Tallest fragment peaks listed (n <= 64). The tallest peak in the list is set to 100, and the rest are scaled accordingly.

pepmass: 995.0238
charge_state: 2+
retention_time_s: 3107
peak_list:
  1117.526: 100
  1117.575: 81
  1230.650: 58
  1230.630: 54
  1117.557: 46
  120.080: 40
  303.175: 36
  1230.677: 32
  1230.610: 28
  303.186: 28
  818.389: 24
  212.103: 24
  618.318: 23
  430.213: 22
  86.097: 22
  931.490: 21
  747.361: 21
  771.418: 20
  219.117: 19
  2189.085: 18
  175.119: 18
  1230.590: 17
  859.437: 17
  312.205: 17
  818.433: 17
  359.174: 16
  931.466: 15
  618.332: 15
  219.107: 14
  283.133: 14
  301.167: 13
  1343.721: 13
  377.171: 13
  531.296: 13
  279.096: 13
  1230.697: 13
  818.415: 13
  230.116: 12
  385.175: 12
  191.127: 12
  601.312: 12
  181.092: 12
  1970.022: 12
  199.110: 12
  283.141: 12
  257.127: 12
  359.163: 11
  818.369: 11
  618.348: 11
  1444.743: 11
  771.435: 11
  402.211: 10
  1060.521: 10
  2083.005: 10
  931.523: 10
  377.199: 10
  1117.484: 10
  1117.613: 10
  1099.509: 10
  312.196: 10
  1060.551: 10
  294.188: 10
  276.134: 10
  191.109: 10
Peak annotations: y1 at 175.119, y3 at 303.175, y5 at 531.296, y6 at 618.318, y7 at 747.361, y8 at 818.389, y9 at 931.490, y10 at 1060.521, y11 at 1117.557, y12 at 1230.630, y13 at 1343.721, y14 at 1444.743, y15^2+ at 771.418, b2 at 219.117, b3 at 276.134, b4-H2O at 359.174, b5-H2O at 430.213, immonium L/I at 86.097, immonium F at 120.080
First choice: FAGTAPTLLGELAESVEGAR 99%
PTMs: none; Monoisotopic mass: 1988.0215 Da; Explained intensity: 35%; Bonds covered: 15 of 19; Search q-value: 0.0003; Order not fixed by the main ion series: F1-A2, T4-A5, V16-E17, G18-A19

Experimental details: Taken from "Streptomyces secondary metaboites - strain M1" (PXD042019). Biological source: Streptomyces globisporus. Mycelium sonicated in ammonium bicarbonate, TCA/acetone precipitation, reduction, alkylation, trypsin/Lys-C digestion; microflow C18 LC (90 min gradient) on TripleTOF 5600, positive ESI, data-dependent acquisition. Recorded for this sample: strain: M1 (rhizosphere isolate); material: mycelium (intracellular proteins); time: 3 days; extract: tryptic/Lys-C peptides of TCA-precipitated protein. Proteolytic enzyme: trypsin. Instrument = TripleTOF 5600.